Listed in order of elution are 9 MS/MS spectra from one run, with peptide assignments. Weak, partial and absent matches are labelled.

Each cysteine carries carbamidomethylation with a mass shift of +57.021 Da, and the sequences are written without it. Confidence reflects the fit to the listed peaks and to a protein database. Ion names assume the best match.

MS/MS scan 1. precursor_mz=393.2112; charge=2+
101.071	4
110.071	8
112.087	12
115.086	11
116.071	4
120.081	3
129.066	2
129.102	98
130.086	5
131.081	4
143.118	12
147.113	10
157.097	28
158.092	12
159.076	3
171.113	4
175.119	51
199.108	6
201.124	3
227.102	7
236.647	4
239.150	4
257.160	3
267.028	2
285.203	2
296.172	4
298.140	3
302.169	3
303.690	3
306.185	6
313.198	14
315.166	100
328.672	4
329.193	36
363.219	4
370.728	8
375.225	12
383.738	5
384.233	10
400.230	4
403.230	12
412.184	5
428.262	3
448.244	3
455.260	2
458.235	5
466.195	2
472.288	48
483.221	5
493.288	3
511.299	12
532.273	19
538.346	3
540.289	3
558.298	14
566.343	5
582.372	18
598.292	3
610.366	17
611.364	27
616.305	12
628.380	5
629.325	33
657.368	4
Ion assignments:
ion	m/z
y_1	147.113
y_4	403.230
y_5	532.273
y_6	629.325
y_6++	315.166
b_2	157.097
y_1-NH3	130.086
y_2-NH3	201.124
a_2	129.102
internal PEA	298.140
internal PEAN	412.184
internal PEANA	483.221
Best match: GVPEANAK
Reliability: uncertain
Observed mass: 784.408 Da

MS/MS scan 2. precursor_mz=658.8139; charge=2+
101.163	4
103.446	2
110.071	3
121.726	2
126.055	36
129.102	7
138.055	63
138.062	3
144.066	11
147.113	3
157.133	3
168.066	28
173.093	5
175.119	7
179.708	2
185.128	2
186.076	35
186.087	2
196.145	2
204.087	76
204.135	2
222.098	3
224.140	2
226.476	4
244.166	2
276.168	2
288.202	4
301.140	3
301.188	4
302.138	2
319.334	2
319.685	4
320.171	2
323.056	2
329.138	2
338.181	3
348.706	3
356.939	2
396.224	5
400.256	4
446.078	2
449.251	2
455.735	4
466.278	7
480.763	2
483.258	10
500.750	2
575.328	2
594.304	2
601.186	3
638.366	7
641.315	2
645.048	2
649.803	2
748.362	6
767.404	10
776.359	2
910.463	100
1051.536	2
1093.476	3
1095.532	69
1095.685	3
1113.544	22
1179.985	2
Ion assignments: no ion series assigned
Best match: unassigned
Observed mass: 1315.613 Da

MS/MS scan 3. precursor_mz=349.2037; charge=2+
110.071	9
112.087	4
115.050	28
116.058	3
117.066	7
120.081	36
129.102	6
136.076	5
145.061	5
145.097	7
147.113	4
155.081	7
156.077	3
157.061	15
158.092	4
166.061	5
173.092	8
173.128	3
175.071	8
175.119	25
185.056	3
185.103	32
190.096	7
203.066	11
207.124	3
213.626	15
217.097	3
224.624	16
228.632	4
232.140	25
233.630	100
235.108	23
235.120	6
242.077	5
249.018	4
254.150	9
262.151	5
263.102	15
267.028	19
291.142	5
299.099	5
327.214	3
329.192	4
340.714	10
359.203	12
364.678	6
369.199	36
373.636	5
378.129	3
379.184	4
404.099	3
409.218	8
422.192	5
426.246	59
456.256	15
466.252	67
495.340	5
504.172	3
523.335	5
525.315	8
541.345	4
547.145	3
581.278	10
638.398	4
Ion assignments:
ion	m/z
y_1	175.119
y_3	329.192
y_4	426.246
y_4++	213.626
y_5	525.315
b_2	173.092
y_1-NH3	158.092
y_4-NH3	409.218
b_2-H2O	155.081
b_3-H2O	254.150
a_2	145.097
imm R-NH3	112.087
Best match: ATVPGPR
Reliability: favoured
Observed mass: 696.393 Da

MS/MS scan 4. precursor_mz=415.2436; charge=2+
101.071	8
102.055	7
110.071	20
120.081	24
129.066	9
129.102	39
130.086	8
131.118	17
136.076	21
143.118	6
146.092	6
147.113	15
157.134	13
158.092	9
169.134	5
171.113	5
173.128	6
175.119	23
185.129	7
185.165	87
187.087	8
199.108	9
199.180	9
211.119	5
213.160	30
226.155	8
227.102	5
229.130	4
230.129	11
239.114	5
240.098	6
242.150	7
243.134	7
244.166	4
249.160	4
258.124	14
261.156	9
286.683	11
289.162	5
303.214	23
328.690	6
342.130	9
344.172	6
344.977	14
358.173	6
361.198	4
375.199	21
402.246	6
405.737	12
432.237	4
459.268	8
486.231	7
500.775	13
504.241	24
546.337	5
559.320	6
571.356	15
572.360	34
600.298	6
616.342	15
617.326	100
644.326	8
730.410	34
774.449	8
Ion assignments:
ion	m/z
y_1	147.113
y_2	261.156
y_3	375.199
y_4	504.241
y_5	617.326
y_6	730.410
b_2	213.160
y_1-H2O	129.102
y_1-NH3	130.086
y_3-NH3	358.173
y_4-H2O	486.231
y_5-NH3	600.298
a_2	185.165
imm E	102.055
Best match: VLLENNK
Reliability: secure
Precursor mass error: +2.6 ppm
Observed mass: 828.473 Da

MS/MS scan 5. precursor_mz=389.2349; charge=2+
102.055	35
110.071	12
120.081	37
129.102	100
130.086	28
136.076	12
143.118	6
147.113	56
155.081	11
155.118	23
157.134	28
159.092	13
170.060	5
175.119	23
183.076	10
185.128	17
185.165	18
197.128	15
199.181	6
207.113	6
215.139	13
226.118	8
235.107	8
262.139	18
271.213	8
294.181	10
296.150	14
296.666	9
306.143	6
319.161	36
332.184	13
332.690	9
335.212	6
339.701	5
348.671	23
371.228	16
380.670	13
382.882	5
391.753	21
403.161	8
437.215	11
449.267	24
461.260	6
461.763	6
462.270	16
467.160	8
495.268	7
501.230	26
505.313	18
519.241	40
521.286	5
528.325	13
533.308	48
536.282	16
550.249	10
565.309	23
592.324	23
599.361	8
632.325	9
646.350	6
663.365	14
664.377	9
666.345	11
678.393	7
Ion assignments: no ion series assigned
Best match: unknown
Observed mass: 776.455 Da
Part of the spectrum fits: KVYAAIEAGDK [z=3] - y_1 147.113, y_2 262.139, y_3 319.161, b_4 462.270, y_5 519.241, b_5 533.308, y_6 632.325

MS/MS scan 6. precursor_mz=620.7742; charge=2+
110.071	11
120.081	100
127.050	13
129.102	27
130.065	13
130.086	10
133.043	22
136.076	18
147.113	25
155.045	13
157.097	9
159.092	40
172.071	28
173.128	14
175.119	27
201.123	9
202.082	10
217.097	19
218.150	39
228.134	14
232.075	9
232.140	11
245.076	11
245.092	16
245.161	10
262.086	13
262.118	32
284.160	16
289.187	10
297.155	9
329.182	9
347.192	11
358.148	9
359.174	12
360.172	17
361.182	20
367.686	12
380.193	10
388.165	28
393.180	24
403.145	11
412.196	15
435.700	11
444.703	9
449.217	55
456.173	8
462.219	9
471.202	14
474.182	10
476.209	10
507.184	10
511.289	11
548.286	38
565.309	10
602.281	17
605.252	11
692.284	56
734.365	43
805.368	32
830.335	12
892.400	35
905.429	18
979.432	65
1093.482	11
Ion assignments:
ion	m/z
y_1	175.119
y_7	805.368
y_8	892.400
y_9	979.432
b_2	262.118
b_2-NH3	245.092
internal FSSA	393.180
internal SAED	403.145
imm F	120.081
Best match: NFSSAEDTVDR
Reliability: favoured
Observed mass: 1239.534 Da

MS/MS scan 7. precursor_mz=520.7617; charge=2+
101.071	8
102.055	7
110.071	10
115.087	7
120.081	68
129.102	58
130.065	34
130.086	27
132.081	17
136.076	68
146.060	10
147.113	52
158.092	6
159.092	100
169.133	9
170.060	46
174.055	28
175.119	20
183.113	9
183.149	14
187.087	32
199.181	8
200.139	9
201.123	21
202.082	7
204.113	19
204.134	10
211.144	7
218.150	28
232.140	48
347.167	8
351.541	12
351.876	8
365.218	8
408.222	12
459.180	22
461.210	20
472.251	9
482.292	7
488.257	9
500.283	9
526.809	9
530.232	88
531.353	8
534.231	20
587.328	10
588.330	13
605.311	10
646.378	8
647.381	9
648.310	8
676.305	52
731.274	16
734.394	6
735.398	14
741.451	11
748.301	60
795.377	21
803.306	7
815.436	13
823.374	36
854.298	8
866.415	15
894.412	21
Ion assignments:
ion	m/z
y_1	147.113
y_2	218.150
y_3	365.218
b_4	534.231
b_6	676.305
b_7	823.374
b_8	894.412
y_1-H2O	129.102
y_1-NH3	130.086
y_2-H2O	200.139
y_2-NH3	201.123
a_6	648.310
a_7	795.377
a_8	866.415
imm F	120.081
Best match: RDFDAAFAK
Reliability: favoured
Observed mass: 1039.509 Da

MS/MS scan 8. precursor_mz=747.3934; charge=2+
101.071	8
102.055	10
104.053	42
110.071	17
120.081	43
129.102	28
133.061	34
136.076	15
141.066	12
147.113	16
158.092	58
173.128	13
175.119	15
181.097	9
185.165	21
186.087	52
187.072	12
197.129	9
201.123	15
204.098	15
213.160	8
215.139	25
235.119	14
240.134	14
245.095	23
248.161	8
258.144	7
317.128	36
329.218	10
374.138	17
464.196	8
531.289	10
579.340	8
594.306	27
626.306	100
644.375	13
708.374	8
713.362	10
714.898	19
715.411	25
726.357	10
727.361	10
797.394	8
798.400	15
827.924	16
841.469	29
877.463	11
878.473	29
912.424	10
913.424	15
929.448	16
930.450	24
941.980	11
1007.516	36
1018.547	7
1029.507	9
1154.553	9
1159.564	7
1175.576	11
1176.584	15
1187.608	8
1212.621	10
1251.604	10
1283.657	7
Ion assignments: no ion series assigned
Best match: no confident match
Observed mass: 1492.772 Da

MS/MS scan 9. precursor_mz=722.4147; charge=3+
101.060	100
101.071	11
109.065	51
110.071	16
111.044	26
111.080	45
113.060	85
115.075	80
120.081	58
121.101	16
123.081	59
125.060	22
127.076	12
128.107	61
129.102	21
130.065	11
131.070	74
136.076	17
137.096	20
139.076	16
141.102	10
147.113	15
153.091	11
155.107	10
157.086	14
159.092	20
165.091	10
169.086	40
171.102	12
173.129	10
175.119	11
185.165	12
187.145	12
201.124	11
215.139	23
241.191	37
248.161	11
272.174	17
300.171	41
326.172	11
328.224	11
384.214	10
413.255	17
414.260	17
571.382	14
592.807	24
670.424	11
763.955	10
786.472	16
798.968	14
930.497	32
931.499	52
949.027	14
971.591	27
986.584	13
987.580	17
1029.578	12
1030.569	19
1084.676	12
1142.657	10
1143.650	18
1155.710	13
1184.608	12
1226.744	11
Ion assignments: no ion series assigned
Best match: unassigned
Observed mass: 2164.222 Da

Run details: The protease used was trypsin. Fragmentation by HCD; spectra measured on Orbitrap Exploris 480.